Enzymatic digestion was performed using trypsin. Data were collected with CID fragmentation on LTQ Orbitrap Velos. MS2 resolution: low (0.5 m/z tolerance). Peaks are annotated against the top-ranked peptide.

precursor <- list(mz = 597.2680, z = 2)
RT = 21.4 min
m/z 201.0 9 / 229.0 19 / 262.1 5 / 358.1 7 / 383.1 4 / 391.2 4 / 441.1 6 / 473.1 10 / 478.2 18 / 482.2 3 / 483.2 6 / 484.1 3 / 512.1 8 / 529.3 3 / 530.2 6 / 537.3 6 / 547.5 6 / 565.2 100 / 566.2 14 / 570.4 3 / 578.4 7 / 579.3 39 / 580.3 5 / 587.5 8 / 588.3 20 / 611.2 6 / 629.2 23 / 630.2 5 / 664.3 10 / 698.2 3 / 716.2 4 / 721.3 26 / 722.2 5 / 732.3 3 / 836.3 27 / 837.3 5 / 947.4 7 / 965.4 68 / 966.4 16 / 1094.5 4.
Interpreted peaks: 565.2 = y5, 965.4 = y9, 836.3 = y8, 721.3 = y7, 629.2 = b6, 588.3 = prec-18^2, 229.0 = b2, 478.2 = y4, 966.4 = y9 isotope, 566.2 = y5 isotope, 473.1 = b4, 664.3 = y6, 201.0 = a2, 512.1 = b5-18, 358.1 = b3, 947.4 = y9-18, 611.2 = b6-18, 483.2 = y9^2, 530.2 = b5, 262.1 = y2, 722.2 = y7 isotope, 630.2 = b6 isotope, 837.3 = y8 isotope, 716.2 = b7, 391.2 = y3, 1094.5 = y10, 698.2 = b7-18
Sequence: VEEN(deam)GVSSESR, probability 99%
Mods: deamidation on N4
Molecular formula: C46H76N14O23
Precursor mass error: +0.6 ppm
Backbone bonds with an ion: 9 of 10
Residues whose order the peaks leave open: S10-R11